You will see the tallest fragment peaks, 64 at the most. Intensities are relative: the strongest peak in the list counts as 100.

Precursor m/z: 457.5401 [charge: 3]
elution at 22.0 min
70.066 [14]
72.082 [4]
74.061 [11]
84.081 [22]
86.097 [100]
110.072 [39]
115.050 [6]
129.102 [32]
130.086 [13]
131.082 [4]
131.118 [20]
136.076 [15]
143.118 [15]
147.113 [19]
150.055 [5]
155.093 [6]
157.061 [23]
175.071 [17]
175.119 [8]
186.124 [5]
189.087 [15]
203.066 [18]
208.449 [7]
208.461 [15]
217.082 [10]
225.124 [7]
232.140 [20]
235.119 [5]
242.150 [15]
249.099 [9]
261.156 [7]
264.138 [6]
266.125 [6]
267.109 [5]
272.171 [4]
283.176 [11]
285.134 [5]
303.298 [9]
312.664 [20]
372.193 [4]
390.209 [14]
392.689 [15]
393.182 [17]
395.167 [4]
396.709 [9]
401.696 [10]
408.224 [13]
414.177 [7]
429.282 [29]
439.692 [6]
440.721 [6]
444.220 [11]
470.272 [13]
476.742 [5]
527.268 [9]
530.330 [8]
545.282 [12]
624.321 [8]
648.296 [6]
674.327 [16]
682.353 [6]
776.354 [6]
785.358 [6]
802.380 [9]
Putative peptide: SDSEGSDYTPGKK (good, 90%)
Precursor mass error: -0.9 ppm | Share of listed intensity explained: 25% | Bonds covered: 5 of 12 | Species: Mus musculus | Order not fixed by the main ion series: S1-D2, S3-E4, G5-Y8, P10-K12
Marked peaks: 147.113: y1; 74.061: y1 2+; 429.282: y4; 530.330: y5; 476.742: y9 2+; 203.066: b2; 129.102: y1-H2O; 130.086: y1-NH3; 175.071: a2; 70.066: imm(P); 84.081: imm(K-NH3); 136.076: imm(Y)

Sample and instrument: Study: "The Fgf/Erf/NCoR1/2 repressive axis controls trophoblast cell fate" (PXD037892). The biological material was derived from Mus musculus. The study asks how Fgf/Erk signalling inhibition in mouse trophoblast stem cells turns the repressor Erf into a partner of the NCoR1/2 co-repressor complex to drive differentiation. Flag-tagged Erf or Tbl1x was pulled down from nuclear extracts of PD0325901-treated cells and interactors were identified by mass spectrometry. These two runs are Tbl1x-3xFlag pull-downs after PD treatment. Experimental condition: strain: TSGFP trophoblast stem cell line; material: trophoblast stem cells; genotype: Tbl1x-3xFlag overexpression; treatment: PD0325901; dose: 3 µM; extract: anti-FLAG co-immunoprecipitation of nuclear extract, on-bead digest; method: Q Exactive HF. Protein cleavage by trypsin. Tandem mass spectra were obtained by HCD.